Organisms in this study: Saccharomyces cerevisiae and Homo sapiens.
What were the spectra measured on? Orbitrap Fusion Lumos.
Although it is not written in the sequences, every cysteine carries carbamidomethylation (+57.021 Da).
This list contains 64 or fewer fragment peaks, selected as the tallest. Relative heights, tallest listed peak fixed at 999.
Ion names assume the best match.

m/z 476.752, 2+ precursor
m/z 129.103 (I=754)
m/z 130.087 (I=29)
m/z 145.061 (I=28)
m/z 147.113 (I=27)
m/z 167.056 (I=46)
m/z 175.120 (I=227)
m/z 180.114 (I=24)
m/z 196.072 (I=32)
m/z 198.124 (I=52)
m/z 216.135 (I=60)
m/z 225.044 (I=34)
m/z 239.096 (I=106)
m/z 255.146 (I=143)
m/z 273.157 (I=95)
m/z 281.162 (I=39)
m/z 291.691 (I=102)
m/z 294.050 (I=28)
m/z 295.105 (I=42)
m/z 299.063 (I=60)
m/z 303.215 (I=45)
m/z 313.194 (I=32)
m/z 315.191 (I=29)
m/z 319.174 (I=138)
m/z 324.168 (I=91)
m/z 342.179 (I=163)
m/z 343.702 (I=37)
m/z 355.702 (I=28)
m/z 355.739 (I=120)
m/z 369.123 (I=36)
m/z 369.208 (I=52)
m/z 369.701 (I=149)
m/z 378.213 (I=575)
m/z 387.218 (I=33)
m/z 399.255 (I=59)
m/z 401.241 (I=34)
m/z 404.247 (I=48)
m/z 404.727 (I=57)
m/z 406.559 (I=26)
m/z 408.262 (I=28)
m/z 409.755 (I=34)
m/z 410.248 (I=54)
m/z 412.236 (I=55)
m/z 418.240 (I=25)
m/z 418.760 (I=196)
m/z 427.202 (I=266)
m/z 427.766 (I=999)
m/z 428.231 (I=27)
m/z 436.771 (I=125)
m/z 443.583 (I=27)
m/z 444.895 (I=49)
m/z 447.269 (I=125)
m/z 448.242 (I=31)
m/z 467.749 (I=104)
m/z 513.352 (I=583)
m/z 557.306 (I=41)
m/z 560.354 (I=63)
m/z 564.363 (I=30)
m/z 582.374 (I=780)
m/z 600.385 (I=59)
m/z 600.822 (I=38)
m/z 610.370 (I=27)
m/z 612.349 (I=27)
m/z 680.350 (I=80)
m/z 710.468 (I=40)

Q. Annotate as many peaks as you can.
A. 175.12 y1 +R, 303.22 y2 +K, 513.35 y4 +PL, 680.35 y5 +S(+79.97), 404.73 y6++ +K, 448.24 y7++ +S, 145.06 b2 +GS, 273.16 b3 +K, 582.37 y5-H3PO4, 291.69 y5-H3PO4++, 710.47 y6-H3PO4, 355.74 y6-H3PO4++, 399.26 y7-H3PO4++, 255.15 b3-H2O, 342.18 b4-H3PO4, 427.77 prec-H3PO4++, 467.75 prec-H2O++, 198.12 int. SK-H2O, 216.14 int. SK

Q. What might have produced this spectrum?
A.
- GSKS(+79.97)PLKR 0.99

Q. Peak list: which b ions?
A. b2 and b3.